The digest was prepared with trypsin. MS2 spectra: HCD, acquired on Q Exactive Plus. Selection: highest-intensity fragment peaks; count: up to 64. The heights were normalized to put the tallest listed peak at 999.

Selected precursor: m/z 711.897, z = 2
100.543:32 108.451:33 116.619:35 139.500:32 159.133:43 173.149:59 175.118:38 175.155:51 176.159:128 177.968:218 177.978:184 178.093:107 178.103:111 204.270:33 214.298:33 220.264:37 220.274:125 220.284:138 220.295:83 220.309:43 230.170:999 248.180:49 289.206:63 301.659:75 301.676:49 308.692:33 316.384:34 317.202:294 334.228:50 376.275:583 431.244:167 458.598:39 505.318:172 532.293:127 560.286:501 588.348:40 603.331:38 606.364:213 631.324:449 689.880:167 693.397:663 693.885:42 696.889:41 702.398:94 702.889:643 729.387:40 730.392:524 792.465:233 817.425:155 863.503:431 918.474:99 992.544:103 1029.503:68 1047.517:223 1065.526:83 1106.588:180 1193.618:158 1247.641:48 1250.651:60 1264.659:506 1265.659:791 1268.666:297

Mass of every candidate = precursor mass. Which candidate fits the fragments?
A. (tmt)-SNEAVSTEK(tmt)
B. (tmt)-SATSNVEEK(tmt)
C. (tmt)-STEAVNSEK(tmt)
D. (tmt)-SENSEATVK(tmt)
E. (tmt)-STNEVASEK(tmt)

Choose A, (tmt)-SNEAVSTEK(tmt). Ion matches (b and y): 16 for A, 6 for B, 6 for C, 6 for D and 7 for E.

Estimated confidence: 99%
Ion assignments: {"cleaved tag": 230.170, "a1": 289.206, "b1": 317.202, "y1": 376.275, "b2": 431.244, "y2": 505.318, "a3": 532.293, "b3": 560.286, "a4": 603.331, "y3": 606.364, "b4": 631.324, "y4": 693.397, "a5": 702.398, "precursor-18^2": 702.889, "b5": 730.392, "y5": 792.465, "b6": 817.425, "y6": 863.503, "b7": 918.474, "y7": 992.544, "b8-18": 1029.503, "b8": 1047.517, "y8": 1106.588}